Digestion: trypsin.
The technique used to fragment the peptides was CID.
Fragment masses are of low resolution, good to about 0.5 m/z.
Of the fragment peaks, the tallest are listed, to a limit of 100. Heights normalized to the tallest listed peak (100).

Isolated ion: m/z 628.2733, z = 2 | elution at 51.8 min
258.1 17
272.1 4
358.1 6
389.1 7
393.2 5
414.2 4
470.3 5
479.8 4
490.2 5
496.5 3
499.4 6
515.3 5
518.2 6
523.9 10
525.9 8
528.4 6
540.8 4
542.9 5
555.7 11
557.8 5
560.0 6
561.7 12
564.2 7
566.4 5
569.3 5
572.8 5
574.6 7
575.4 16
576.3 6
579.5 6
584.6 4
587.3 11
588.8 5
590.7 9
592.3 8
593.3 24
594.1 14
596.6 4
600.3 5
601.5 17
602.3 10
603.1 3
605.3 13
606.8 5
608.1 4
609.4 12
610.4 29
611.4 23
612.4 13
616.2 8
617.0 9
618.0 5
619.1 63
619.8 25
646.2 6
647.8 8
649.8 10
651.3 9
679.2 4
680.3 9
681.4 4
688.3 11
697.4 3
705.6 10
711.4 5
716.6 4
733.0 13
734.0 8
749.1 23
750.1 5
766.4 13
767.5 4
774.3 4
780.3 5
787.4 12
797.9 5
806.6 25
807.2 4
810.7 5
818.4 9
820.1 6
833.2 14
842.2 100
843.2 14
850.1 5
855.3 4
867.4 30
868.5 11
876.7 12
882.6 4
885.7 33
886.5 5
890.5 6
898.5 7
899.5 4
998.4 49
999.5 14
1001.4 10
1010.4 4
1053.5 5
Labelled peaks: 393.2 y3 | 651.3 y5 | 766.4 y6 | 867.4 y7 | 998.4 y8 | 258.1 b2 | 389.1 b3 | 490.2 b4 | 605.3 b5 | 1010.4 b8 | 619.1 precursor-H2O++ | 767.5 y6 iso1 | 868.5 y7 iso1 | 999.5 y8 iso1
Ranked matches: {"AWMTDEEFAR": "99%"}
Mods: none; Chemical formula: C55H78N14O18S; Mass error: -1.5 ppm; Bond coverage: 6 of 9; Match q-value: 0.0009; Residues whose order the peaks leave open: A1-W2, A9-R10